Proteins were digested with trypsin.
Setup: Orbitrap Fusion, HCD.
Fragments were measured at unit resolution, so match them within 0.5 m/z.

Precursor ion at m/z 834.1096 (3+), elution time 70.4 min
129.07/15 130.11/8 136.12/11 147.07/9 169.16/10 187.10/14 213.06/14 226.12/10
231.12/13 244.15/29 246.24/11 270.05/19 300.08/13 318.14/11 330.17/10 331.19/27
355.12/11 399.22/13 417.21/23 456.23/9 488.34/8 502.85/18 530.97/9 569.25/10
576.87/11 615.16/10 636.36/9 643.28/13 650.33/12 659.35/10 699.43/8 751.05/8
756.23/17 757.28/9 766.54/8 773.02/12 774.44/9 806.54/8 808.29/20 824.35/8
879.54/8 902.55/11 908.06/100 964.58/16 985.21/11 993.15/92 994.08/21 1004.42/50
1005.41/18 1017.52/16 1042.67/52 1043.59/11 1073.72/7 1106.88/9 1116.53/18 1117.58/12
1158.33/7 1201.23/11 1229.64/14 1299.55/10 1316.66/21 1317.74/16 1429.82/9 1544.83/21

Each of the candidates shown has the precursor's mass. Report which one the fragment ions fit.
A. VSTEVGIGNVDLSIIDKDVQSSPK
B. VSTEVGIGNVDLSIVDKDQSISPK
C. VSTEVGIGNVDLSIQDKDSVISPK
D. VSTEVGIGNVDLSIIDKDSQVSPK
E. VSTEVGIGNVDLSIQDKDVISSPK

B fits best.

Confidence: 0.99
Explained peaks: 147.07 is y1 | 244.15 is y2 | 331.19 is y3 | 659.35 is y6 | 330.17 is y6++ | 774.44 is y7 | 902.55 is y8 | 1017.52 is y9 | 1116.53 is y10 | 1229.64 is y11 | 1316.66 is y12 | 1429.82 is y13 | 1544.83 is y14 | 773.02 is y14++ | 879.54 is y16++ | 908.06 is y17++ | 964.58 is y18++ | 993.15 is y19++ | 1042.67 is y20++ | 1201.23 is y23++ | 187.10 is b2 | 417.21 is b4 | 636.36 is b13++ | 129.07 is y1-H2O | 226.12 is y2-H2O | 169.16 is b2-H2O | 270.05 is b3-H2O | 399.22 is b4-H2O | 1117.58 is y10 iso1 | 1317.74 is y12 iso1